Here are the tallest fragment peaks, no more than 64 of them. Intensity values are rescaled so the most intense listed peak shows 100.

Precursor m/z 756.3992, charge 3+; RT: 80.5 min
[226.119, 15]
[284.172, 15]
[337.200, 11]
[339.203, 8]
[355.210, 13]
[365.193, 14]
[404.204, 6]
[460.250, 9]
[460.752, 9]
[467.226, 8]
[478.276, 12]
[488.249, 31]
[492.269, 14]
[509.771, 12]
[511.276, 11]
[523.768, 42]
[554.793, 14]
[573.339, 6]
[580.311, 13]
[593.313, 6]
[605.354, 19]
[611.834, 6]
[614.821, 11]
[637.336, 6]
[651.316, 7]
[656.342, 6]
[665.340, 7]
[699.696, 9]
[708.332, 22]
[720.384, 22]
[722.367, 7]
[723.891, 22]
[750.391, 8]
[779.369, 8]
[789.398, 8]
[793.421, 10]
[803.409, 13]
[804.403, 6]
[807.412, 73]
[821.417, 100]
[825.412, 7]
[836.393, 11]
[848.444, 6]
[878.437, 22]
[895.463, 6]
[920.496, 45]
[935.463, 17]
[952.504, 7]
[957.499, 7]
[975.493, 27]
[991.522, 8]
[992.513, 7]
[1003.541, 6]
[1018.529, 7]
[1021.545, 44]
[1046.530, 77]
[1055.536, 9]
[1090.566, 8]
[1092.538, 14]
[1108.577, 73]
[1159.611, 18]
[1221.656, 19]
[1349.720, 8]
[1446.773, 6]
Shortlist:
1) AVGHLDDLPGALSTLSDLHAHK: 99%
PTMs: none
Chemical formula: C99H159N29O32
Calculated mass: 2266.1706 Da
Explained intensity: 82%
Bond coverage: 17 of 21
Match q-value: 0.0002
Neutral mass: 2266.176 Da
Order not shown by the fragments: A1-V2, G3-H4, H21-K22
Labelled peaks:
mz,ion
226.119,internal PGA
284.172,y2+
337.200,y3-H2O+
339.203,internal LPGA
355.210,y3+
365.193,b4+
460.752,y8++
478.276,b5+
488.249,b10++
492.269,y4+
511.276,y9++
523.768,b11++
554.793,y10++
580.311,b12++
605.354,y5+
614.821,b13-H2O++
665.340,b14-H2O++
699.696,y20+++
708.332,b7+
720.384,y6+
723.891,y14++
750.391,prec-H2O+++
789.398,y7-H2O+
793.421,a8+
803.409,b8-H2O+
807.412,y7+
821.417,b8+
895.463,y17++
920.496,y8+
975.493,b10+
992.513,b20++
1003.541,y9-H2O+
1018.529,a11+
1021.545,y9+
1046.530,b11+
1090.566,y10-H2O+
1108.577,y10+
1159.611,b12+
1221.656,y11+
1349.720,y13+
1446.773,y14+

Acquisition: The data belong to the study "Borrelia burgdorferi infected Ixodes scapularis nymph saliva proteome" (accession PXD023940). The sample was digested using trypsin. The instrument in this experiment was Q Exactive.